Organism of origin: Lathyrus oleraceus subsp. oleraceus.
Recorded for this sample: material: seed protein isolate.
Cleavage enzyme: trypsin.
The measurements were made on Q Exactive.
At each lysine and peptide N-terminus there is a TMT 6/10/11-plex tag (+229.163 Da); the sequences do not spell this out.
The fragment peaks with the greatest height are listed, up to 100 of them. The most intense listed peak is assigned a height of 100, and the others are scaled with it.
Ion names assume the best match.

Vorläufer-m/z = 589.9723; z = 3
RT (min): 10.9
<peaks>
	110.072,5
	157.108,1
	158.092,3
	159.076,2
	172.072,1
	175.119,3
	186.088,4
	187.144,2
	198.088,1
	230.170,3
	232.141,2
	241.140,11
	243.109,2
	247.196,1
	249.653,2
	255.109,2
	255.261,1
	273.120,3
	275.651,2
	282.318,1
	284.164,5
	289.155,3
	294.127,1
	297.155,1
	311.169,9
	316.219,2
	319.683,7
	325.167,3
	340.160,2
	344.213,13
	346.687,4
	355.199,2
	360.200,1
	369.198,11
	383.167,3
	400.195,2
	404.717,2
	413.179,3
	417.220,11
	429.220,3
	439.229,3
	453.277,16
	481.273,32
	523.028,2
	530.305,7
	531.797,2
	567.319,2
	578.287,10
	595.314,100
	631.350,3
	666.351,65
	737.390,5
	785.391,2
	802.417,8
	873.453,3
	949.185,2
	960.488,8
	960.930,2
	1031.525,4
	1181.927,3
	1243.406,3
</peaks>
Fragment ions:
  175.119 y1
  232.141 y2
  360.200 y3
  417.220 y4
  530.305 y5
  631.350 y6
  802.417 y8
  873.453 y9
  960.488 y10
  1031.525 y11
  344.213 b1
  481.273 b2
  241.140 b2++
  595.314 b3
  666.351 b4
  737.390 b5
  369.198 b5++
  404.717 b6++
  157.108 y1-H2O
  158.092 y1-NH3
  400.195 y4-NH3
  785.391 y8-NH3
  578.287 b3-NH3
  289.155 b3-H2O++
  325.167 b4-NH3++
  439.229 b7-H2O++
  316.219 a1
  453.277 a2
  567.319 a3
  159.076 int AS
  172.072 int GN
  186.088 int NA
  243.109 int AGN
  255.109 int GNT-H2O
  273.120 int GNT
  110.072 immonium H
  230.170 tag ion
Proposed sequence: NHNAAASAGNTLGQGR (0.99)
Modified residues: only the fixed ones
Molecular formula: C68[13C]4H119N26[15N]O25
Theoretical neutral mass: 1766.8975 Da
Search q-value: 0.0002
Protein's organism: Lathyrus oleraceus
Precursor neutral mass: 1766.895 Da
Order taken from the database: G9-N10